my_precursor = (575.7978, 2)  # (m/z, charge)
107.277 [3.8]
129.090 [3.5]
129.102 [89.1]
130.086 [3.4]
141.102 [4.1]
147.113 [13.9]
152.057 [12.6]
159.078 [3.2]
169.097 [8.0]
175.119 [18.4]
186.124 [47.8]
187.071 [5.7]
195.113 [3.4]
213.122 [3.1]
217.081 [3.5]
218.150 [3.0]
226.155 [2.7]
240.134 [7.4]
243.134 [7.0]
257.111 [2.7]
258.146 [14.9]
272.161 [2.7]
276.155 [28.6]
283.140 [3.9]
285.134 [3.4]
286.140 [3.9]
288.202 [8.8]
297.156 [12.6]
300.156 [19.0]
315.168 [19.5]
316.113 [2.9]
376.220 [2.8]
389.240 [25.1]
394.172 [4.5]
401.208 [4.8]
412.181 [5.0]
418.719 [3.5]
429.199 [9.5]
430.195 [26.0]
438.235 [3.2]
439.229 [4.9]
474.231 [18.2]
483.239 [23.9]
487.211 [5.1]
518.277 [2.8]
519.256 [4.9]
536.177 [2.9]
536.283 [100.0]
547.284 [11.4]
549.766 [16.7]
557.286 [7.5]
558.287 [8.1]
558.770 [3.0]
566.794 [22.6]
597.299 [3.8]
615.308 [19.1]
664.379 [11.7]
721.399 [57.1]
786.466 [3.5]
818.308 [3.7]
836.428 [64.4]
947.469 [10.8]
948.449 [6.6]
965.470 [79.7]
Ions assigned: 536.283: y4, 965.470: y8, 836.428: y7, 721.399: y6, 186.124: b2, 430.195: b4, 483.239: y8^2, 566.794: precursor-H2O^2, 315.168: b3, 615.308: b6, 175.119: y1, 474.231: y8-H2O^2, 258.146: int KE, 297.156: b3-H2O, 664.379: y5, 547.284: y9^2, 947.469: y8-H2O, 169.097: b2-NH3, 240.134: int KE-H2O, 948.449: y8-NH3, 487.211: b5, 412.181: b4-H2O, 439.229: y3, 519.256: y4-NH3, 597.299: b6-H2O, 418.719: y7^2, 518.277: y4-H2O, 226.155: int KP
Candidate: GKEDGKPYTR
Conf.: 99%
Calculated mass: 1149.5778 Da | Precursor error: +2.8 ppm | Matched intensity: 65% | Bonds covered: 8 of 9 | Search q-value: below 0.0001 | Protein match: Uncharacterized protein (Amuc_1267, B2URK7) | Protein positions: 85-94 | Precursor neutral mass: 1149.581 Da | Residues the ladder does not order: Y8-T9

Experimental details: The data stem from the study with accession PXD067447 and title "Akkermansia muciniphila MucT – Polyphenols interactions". Sampled organism(s): Akkermansia muciniphila ATCC BAA-835. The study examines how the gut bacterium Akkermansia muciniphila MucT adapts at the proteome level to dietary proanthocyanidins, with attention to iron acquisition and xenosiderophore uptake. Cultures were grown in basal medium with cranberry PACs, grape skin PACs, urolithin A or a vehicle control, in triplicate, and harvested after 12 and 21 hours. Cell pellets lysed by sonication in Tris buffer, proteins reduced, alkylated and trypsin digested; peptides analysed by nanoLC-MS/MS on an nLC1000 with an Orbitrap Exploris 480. Sample conditions: strain: MucT (ATCC BAA-835); material: cells; medium: basal medium; treatment: vehicle control; time: 12 h. The peptides result from digestion with trypsin. Fragment spectra were generated by HCD and measured on Orbitrap Exploris 480.